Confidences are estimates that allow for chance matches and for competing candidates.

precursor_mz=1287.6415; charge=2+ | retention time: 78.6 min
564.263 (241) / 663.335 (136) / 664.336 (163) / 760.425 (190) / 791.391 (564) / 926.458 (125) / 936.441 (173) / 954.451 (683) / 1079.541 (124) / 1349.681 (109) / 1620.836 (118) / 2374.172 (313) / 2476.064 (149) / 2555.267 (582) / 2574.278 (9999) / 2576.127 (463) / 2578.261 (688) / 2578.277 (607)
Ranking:
1) SLTDFVQYPAVQTGGSYTGVSQLR (probable)
Molecular formula: C114H176N30O38; Theoretical neutral mass: 2573.2762 Da; Precursor mass error: -3.0 ppm; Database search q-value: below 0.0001; Measured neutral mass: 2573.268 Da; Order taken from the database: S1-L2, T3-D4, P9-Q12, T13-Y17, T18-R24
Peak annotations: precursor (2574.278), b8 (954.451), b7 (791.391), y22 (2374.172), b5 (564.263), y7 (760.425), b8-18 (936.441), b6 (663.335), a8 (926.458), y20(2+) (1079.541), y16 (1620.836), b12 (1349.681)

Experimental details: Proteolysis: trypsin. Mass spectrometer used: timsTOF Pro.